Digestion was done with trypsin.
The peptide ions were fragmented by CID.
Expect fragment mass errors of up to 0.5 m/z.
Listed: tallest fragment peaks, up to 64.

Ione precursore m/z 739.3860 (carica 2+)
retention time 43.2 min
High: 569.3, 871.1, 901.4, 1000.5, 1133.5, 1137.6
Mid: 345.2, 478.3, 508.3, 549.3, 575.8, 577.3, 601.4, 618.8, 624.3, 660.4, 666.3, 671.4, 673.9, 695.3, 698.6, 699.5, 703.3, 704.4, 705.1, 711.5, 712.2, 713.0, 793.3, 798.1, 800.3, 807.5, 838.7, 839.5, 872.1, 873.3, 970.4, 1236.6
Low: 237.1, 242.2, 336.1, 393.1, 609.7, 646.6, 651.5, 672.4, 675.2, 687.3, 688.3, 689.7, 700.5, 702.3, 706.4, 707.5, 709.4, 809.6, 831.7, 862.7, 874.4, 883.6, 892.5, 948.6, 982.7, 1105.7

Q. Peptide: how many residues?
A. The peptide has 12 residues.

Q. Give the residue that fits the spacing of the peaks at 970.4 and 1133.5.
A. A gap of 163.1 fits tyrosine (Y), residue mass 163.1.

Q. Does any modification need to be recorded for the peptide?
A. No modifications to list.

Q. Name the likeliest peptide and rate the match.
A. {"LQVHVTEYYPTK": 0.99}

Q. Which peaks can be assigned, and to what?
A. y7 = 901.4, y8 = 1000.5, y9 = 1137.6, b9 = 1133.5, y9++ = 569.3, y10++ = 618.8, y3 = 345.2, b8 = 970.4, b5 = 577.3, y5 = 671.4, y10 = 1236.6, y6 = 800.3, b4 = 478.3, y4 = 508.3, b7 = 807.5, a5 = 549.3, b6-H2O = 660.4, b11++ = 666.3, b2 = 242.2, y5 isotope = 672.4

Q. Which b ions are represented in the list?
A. b2, b4, b5, b7, b8, b9 and b11.